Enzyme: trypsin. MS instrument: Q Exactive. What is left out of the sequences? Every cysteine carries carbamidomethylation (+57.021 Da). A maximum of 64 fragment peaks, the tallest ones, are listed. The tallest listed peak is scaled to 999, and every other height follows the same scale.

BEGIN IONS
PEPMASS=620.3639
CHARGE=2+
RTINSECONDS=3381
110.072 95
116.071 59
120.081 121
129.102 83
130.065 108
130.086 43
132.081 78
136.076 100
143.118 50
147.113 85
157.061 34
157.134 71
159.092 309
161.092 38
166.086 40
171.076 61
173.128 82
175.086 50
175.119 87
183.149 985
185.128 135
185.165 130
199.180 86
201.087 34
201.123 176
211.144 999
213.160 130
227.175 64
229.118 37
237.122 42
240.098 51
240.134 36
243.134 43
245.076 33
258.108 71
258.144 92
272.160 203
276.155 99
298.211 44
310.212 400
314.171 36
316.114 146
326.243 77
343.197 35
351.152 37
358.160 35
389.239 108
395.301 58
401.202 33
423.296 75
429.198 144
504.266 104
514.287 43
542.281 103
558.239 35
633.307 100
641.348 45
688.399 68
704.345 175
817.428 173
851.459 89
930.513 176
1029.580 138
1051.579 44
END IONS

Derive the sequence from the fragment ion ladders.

Taking the precursor at m/z 620.3639 with its charge of 2+, we get a neutral mass of 1238.713 Da.

y ions read from the C-terminal end; the starting point is water plus a proton (19.018):
y1 147.113: +128.095 = K
y2 276.155: +129.042 = E
y3 389.239: +113.084 = L/I
y4 504.266: +115.027 = D
y5 633.307: +129.041 = E
y6 704.345: +71.038 = A
y7 817.428: +113.083 = L/I
y8 930.513: +113.085 = L/I
y9 1029.580: +99.067 = V
Last y ion to MH+: 210.14 = a gap that may be L/I + P (this step gives no order)

The b series goes from the N-terminus, and its starting value is a proton (1.007):
b2 211.144: +210.137 = a gap that may be L/I + P (this step gives no order)
b3 310.212: +99.068 = V
b4 423.296: +113.084 = L/I

Together the steps give (210.137 Da)VLLAEDLEK, with each open stretch written as its mass. L stands for leucine or isoleucine, which have the same mass.

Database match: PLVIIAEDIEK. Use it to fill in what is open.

PL accounts for the 210.137 gap (calc. 210.137).
The whole peptide comes to 1238.712 Da, against 1238.713 measured.

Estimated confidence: 0.99
Assignments:
211.144 → b2
183.149 → a2
310.212 → b3
201.123 → int DI-CO
930.513 → y8
704.345 → y6
817.428 → y7
316.114 → int AED
429.198 → int IAED
1029.580 → y9
185.128 → int IA
213.160 → int LV
185.165 → int LV-CO
389.239 → y3
504.266 → y4
633.307 → y5
276.155 → y2
258.144 → y2-H2O
199.180 → int II-CO
147.113 → y1
129.102 → y1-H2O
326.243 → int LVI
423.296 → b4
157.134 → int IA-CO
227.175 → int II
395.301 → a4
298.211 → int IIA
243.134 → int IE
130.086 → y1-NH3
229.118 → int DI
314.171 → int IAE
358.160 → int EDI
201.087 → int AE
245.076 → int ED